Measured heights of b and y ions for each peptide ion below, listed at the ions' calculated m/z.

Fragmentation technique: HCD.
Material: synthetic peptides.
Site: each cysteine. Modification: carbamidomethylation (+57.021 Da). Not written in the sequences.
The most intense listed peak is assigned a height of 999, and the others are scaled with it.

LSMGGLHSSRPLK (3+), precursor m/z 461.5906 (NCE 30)
147.113 30 y1
201.123 100 b2
357.250 30 y3
412.741 150 y7++
446.207 10 b5
469.283 30 y8++
497.793 60 y9++
526.304 330 y10++
562.287 40 b11++
591.824 619 y11++
600.383 50 y5
635.340 999 y12++
687.415 200 y6
824.474 150 y7
1051.601 40 y10

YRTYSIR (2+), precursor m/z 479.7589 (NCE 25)
175.119 999 y1
288.203 50 y2
320.172 180 b2
336.161 30 b5++
375.235 60 y3
392.703 20 b6++
398.227 90 y6++
421.219 40 b3
538.298 150 y4
639.346 559 y5
671.315 250 b5
784.399 500 b6

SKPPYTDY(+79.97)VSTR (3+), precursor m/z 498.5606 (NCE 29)
175.119 90 y1
216.134 270 b2
276.167 30 y2
363.199 250 y3
410.240 10 b4
410.665 40 y6++
461.189 80 y7++
462.267 170 y4
573.303 60 b5
591.247 150 y9++
639.774 999 y10++
660.281 30 b11++
674.351 10 b6
703.821 10 y11++
705.297 170 y5
789.378 10 b7
820.324 180 y6
921.371 150 y7
1032.407 50 b8
1084.435 40 y8
1181.487 40 y9

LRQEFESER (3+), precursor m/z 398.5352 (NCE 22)
175.119 130 y1
196.100 50 y3++
199.629 20 b3++
260.622 10 y4++
264.150 180 b4++
270.192 80 b2
304.162 100 y2
334.156 70 y5++
337.685 130 b5++
391.194 999 y3
398.251 200 b3
402.206 70 b6++
520.236 909 y4
527.294 819 b4
540.757 120 y8++
667.305 110 y5
674.362 310 b5
803.405 30 b6

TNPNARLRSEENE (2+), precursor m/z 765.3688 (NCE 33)
148.060 84 y1
216.098 774 b2
262.103 267 y2
313.151 28 b3
391.146 28 y3
427.194 14 b4
462.262 366 b8++
498.231 42 b5
505.778 141 b9++
516.757 28 y8++
552.276 141 y9++
570.299 661 b10++
607.221 28 y5
609.297 42 y10++
634.821 957 b11++
654.332 169 b6
657.823 999 y11++
691.842 844 b12++
714.845 281 y12++
763.322 155 y6
767.416 28 b7
876.406 310 y7
923.517 42 b8
1032.507 42 y8
1314.640 42 y11

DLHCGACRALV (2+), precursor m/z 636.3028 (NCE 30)
118.086 10 y1
229.118 20 b2
231.170 20 y2
366.177 400 b3
453.718 20 y8++
458.309 30 y4
485.703 90 b8++
521.221 260 b9++
522.247 999 y9++
526.208 90 b4
577.763 290 b10++
578.789 140 y10++
583.229 20 b5
618.339 60 y5
654.266 30 b6
689.376 50 y6
746.398 410 y7
906.428 709 y8
1041.435 10 b9
1043.487 80 y9

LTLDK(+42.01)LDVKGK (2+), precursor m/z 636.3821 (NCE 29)
147.113 100 y1
204.134 380 y2
215.139 569 b2
332.229 280 y3
415.261 110 y7++
431.298 310 y4
443.250 110 b4
472.774 180 y8++
529.316 999 y9++
546.325 280 y5
579.840 769 y10++
613.356 130 b5
659.409 390 y6
829.514 420 y7
841.467 120 b7
940.535 50 b8
944.541 779 y8
1057.625 719 y9
1125.651 50 b10
1158.673 150 y10

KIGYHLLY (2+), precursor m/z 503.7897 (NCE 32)
182.081 879 y1
242.186 108 b2
295.165 313 y2
300.169 337 b5++
356.711 325 b6++
413.253 169 b7++
462.271 60 b4
545.308 96 y4
599.330 999 b5
712.414 554 b6
765.393 169 y6
825.498 120 b7
878.477 144 y7

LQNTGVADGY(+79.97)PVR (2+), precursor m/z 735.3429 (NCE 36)
175.119 220 y1
242.150 440 b2
356.193 80 b3
371.240 200 y3
457.241 10 b4
614.270 30 y4
671.291 999 y5
786.318 320 y6
857.355 779 y7
956.424 170 y8
1013.445 450 y9
1114.493 230 y10
1228.536 280 y11

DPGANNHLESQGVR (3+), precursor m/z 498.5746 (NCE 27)
175.119 20 y1
213.087 100 b2
270.108 60 b3
331.209 50 y3
341.146 30 b4
353.649 30 b7++
410.191 20 b8++
459.267 30 y4
463.246 40 y8++
474.712 20 b9++
520.268 70 y9++
546.299 110 y5
577.289 190 y10++
612.808 180 y11++
641.318 999 y12++
660.302 10 b13++
675.342 170 y6
689.845 60 y13++
706.290 30 b7
788.426 80 y7
925.485 20 y8